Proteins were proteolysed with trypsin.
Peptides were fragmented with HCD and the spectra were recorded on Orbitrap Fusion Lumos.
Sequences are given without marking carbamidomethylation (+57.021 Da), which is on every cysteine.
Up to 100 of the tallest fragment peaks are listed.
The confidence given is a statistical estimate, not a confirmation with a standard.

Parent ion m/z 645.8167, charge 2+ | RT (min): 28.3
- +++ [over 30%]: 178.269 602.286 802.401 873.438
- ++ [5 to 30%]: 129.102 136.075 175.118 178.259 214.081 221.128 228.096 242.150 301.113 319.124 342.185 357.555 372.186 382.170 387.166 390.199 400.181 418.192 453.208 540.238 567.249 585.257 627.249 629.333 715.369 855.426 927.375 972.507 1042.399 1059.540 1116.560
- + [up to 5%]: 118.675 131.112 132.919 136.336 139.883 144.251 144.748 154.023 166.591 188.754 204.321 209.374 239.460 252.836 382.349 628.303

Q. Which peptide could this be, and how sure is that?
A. SSGSVASLPQSDR (99%)

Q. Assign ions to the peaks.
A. 175.118 y1, 602.286 y5, 715.369 y6, 802.401 y7, 873.438 y8, 972.507 y9, 1059.540 y10, 1116.560 y11, 319.124 b4, 418.192 b5, 585.257 y5-NH3, 855.426 y8-H2O, 214.081 b3-H2O, 301.113 b4-H2O, 400.181 b5-H2O, 390.199 a5

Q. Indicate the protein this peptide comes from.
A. CLIP-associating protein 1 (CLASP2, A0A2I3MS40, Papio anubis), residues 544 to 556.

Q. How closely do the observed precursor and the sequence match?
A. Calculated m/z: 645.8179; error: -1.8 ppm.

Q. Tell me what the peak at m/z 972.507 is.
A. The ion y9 gives the peak at m/z 972.507; it corresponds to the last 9 residues (VASLPQSDR), charge 1+.

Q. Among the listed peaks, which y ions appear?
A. y1, y5, y6, y7, y8, y9, y10 and y11.